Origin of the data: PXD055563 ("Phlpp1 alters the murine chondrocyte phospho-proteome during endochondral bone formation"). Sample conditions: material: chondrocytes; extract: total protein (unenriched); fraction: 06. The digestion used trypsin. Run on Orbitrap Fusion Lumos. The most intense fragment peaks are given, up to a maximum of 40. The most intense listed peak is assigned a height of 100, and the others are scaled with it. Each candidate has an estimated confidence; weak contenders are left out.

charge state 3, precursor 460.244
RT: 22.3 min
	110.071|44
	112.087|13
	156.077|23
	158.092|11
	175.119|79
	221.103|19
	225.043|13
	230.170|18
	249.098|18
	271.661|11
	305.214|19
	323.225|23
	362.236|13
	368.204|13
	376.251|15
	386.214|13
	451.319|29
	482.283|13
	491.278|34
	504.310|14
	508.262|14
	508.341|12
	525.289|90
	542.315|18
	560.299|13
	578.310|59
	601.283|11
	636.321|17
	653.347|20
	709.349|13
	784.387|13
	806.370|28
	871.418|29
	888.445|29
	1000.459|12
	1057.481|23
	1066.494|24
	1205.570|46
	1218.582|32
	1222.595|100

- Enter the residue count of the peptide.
  Peptide length = 9 residues.

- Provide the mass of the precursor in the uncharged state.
  1377.710 Da, found by subtracting 1.00728 from the m/z and multiplying the difference by 3.

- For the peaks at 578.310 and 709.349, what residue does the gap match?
  The step is 131.039; methionine (M) has residue mass 131.040 and matches it.

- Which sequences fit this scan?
  [TMTpro]-GESMQPNRR, 99%

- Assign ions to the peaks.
  - 112.087: imm(R-NH3)
- 158.092: y1-NH3+
- 175.119: y1+
- 271.661: y4++
- 305.214: whole tag
- 362.236: b1+
- 368.204: internal PNR
- 491.278: b2+
- 525.289: y4-NH3+
- 542.315: y4+
- 560.299: b3-H2O+
- 578.310: b3+
- 653.347: y5-NH3+
- 709.349: b4+
- 784.387: y6-NH3+
- 871.418: y7-NH3+
- 888.445: y7+
- 1000.459: y8-NH3+

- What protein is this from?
  Eukaryotic translation initiation factor 3 subunit G (Eif3g, Q9Z1D1), residues 226 to 234.

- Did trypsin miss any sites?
  It contains 1, located after R8.

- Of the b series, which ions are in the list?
  b1, b2, b3 and b4.